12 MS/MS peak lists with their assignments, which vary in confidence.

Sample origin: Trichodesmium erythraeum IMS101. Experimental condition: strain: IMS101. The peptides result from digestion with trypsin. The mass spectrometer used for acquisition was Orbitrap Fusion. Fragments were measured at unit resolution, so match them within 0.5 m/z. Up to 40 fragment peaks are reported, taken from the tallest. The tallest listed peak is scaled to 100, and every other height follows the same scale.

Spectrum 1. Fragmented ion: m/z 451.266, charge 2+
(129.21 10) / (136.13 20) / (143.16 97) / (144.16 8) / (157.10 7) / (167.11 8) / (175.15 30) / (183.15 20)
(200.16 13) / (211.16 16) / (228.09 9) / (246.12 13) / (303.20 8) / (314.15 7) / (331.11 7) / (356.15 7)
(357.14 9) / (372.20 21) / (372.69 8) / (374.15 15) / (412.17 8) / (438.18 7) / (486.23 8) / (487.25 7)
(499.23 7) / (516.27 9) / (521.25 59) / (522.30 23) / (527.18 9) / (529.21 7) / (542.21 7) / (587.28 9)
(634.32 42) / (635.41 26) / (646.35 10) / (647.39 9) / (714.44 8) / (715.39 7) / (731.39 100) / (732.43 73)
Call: no peptide assigned
Precursor neutral mass: 900.517 Da

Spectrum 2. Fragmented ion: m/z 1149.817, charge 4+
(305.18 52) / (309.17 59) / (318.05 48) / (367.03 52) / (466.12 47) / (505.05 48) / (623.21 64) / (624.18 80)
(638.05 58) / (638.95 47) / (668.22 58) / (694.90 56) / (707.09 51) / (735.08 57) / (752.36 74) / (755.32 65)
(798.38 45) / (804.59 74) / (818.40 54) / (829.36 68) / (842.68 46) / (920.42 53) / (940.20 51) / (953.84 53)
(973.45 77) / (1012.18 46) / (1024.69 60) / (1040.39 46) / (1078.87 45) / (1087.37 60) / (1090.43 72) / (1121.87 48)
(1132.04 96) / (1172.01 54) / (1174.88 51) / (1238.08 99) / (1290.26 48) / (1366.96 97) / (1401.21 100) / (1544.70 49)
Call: none found
Precursor neutral mass: 4595.239 Da

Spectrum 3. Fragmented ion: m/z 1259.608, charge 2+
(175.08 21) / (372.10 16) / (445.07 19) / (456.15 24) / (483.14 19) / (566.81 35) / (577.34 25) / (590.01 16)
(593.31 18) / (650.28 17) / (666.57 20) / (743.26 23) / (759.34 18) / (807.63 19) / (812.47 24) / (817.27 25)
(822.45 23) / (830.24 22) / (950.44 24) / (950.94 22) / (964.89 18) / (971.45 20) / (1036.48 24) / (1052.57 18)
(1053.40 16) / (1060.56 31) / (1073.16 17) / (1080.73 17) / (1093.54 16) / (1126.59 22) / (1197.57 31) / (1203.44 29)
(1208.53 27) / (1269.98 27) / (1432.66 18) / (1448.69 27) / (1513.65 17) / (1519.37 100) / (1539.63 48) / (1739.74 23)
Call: IPNNVELSLSENEEEYAANINR
Assignment confidence: 60%
Runners-up: something unlisted, probability 40%
Precursor neutral mass: 2517.201 Da
Annotation:
1203.44 → y21++
1208.53 → y10
950.44 → y8
175.08 → y1
650.28 → b6-NH3

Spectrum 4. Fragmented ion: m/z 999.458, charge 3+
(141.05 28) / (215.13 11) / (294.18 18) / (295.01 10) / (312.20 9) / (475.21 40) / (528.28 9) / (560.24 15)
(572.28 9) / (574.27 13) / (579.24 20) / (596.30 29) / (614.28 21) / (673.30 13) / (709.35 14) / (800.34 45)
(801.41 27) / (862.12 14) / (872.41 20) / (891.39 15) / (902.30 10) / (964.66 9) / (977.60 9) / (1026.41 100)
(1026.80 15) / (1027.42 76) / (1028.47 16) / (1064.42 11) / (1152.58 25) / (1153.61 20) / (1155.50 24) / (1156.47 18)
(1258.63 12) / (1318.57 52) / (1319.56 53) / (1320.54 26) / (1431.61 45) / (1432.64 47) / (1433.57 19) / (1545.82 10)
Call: not identified
Precursor neutral mass: 2995.352 Da

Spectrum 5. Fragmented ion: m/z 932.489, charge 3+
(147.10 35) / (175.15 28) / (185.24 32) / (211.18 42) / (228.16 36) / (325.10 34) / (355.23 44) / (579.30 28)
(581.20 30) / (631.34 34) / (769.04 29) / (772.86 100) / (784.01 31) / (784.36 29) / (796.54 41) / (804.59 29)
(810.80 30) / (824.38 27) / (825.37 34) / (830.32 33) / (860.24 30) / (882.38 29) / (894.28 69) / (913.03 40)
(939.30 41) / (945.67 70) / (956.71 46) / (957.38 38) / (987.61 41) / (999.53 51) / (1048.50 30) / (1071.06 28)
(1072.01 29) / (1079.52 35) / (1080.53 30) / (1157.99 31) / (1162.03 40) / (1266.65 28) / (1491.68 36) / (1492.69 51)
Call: unknown
Precursor neutral mass: 2794.445 Da

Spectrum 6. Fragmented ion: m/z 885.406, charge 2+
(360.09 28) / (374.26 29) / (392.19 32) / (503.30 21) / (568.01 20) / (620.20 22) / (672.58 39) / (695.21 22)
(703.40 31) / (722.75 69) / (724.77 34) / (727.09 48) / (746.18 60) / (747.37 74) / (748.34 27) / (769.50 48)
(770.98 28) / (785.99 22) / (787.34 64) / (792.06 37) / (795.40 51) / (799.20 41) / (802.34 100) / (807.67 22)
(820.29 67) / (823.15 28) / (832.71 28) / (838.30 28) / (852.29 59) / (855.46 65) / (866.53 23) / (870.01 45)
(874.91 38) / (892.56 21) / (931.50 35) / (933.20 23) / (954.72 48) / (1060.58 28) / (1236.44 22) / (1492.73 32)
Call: NAM(ox)ETM(ox)EALNIQTSGK
Assignment confidence: 85%
Runners-up: something unlisted, probability 15%
Calculated mass: 1768.7972 Da; Precursor neutral mass: 1768.797 Da; Order not shown by the fragments: N1-M6, A8-L9, N10-Q12, T13-K16
Annotation:
747.37 → y7
931.50 → y9
392.19 → y4
374.26 → y4-H2O
1060.58 → y10
748.34 → y7 isotope
503.30 → y5-NH3

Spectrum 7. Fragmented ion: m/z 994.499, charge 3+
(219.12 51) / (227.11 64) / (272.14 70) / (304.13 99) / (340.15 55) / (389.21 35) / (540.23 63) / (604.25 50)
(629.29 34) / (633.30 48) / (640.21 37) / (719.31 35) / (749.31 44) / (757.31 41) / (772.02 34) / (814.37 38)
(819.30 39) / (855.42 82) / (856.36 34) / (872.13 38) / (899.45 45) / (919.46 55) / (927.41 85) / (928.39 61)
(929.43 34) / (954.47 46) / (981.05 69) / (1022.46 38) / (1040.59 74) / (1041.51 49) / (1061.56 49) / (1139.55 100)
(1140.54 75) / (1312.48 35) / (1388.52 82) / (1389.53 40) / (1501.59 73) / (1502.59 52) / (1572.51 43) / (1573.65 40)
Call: YNIHTGAGIIVPELQGDGQVTVDM(ox)GQPR
Assignment confidence: 90%
Calculated mass: 2980.4713 Da; Precursor neutral mass: 2980.475 Da; Order not shown by the fragments: Y1-T5, G6-A7, P12-V20, T21-V22, M24-Q26, P27-R28
Annotation:
1139.55 → b11
927.41 → b9
1140.54 → b11 isotope
1040.59 → b10
272.14 → y2
928.39 → b9 isotope
919.46 → y8
604.25 → y5
1041.51 → b10 isotope
757.31 → b7
814.37 → b8
719.31 → y6
629.29 → b5

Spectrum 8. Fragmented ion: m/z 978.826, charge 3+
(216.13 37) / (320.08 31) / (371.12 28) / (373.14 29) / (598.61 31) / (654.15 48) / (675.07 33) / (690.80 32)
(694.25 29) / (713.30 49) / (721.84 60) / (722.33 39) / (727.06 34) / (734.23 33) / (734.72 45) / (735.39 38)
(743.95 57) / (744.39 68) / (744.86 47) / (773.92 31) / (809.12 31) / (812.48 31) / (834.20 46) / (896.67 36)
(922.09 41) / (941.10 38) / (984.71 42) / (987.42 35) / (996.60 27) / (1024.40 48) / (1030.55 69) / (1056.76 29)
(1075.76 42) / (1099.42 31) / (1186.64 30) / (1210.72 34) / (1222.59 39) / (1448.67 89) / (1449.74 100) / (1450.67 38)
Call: unidentified
Precursor neutral mass: 2933.456 Da

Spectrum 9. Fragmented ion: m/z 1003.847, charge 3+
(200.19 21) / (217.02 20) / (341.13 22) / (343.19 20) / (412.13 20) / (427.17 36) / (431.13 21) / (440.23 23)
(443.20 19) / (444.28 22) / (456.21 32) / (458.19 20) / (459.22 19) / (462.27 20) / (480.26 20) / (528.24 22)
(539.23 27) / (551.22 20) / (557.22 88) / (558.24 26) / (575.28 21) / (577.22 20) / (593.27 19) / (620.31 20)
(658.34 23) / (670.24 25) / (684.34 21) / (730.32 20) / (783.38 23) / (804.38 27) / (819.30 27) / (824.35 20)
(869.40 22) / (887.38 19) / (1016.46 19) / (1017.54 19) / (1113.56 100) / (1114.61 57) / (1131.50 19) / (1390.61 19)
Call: unknown
Precursor neutral mass: 3008.519 Da

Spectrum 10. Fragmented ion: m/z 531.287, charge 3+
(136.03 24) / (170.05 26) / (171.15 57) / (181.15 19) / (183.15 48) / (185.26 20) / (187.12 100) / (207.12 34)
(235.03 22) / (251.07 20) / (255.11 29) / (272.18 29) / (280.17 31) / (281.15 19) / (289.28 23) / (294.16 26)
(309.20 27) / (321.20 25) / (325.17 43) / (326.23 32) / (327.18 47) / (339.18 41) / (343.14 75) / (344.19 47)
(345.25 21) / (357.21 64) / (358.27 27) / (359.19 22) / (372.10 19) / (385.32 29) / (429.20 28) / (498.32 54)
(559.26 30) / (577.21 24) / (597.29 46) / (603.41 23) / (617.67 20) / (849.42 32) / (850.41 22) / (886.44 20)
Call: unknown
Precursor neutral mass: 1590.839 Da

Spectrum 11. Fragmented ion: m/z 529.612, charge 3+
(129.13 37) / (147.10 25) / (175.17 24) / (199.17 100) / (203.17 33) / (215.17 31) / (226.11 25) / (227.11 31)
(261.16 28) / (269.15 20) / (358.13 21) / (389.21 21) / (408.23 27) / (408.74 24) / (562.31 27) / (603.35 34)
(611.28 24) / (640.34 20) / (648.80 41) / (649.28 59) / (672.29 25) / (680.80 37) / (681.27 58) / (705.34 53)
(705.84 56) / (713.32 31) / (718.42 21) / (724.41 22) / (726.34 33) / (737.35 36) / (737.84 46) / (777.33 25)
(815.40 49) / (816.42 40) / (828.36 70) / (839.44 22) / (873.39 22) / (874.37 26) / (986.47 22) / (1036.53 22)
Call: LLERPLDDM(ox)LNNK
Assignment confidence: 80%
Runners-up: something unlisted, probability 20%
Precursor neutral mass: 1585.814 Da
Annotation:
199.17 → a2
681.27 → y11++
737.84 → y12++
129.13 → y1-H2O
227.11 → b2
261.16 → y2
147.10 → y1
672.29 → y11-NH3++ or y11-H2O++
358.13 → y3-NH3

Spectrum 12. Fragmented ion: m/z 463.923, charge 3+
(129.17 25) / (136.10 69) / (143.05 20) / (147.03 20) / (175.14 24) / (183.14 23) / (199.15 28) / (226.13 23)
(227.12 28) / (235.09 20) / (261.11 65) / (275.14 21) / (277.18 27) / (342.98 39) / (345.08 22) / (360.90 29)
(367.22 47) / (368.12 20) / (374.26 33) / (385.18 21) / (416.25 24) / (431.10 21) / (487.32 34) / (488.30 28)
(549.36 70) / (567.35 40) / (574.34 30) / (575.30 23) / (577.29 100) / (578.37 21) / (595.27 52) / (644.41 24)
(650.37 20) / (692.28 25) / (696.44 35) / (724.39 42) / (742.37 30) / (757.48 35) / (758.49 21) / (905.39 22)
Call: unassigned
Precursor neutral mass: 1388.747 Da